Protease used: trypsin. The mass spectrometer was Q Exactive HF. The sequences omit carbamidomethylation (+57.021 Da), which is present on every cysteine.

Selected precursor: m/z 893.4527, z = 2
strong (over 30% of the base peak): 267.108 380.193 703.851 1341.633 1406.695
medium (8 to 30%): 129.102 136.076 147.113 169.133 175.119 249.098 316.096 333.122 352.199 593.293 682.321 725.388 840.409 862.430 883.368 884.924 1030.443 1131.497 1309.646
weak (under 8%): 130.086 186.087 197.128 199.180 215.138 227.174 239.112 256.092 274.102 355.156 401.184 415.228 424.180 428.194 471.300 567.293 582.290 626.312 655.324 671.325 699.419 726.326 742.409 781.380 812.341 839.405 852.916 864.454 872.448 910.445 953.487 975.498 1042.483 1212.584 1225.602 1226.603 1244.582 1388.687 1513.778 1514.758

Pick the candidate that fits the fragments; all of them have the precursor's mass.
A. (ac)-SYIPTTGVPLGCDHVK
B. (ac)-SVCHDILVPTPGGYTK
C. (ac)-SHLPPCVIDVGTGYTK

C. Matched b and y ions by option: 1 for A, 1 for B and 12 for C.

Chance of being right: 90%
Fragment assignments: 267.11 b2+, 1406.70 y13+, 380.19 b3+, 703.85 y13++, 249.10 b2-H2O+, 129.10 y1-H2O+, 352.20 a3+, 136.08 imm(Y), 1309.65 y12+, 147.11 y1+, 884.92 precursor-NH3++, 682.32 internal PPCVID, 725.39 y7+, 840.41 y8+, 626.31 y6+, 239.11 a2+, 953.49 y9+, 1388.69 y13-H2O+, 655.32 y12++, 130.09 y1-NH3+, 1212.58 y11+, 567.29 internal PPCVI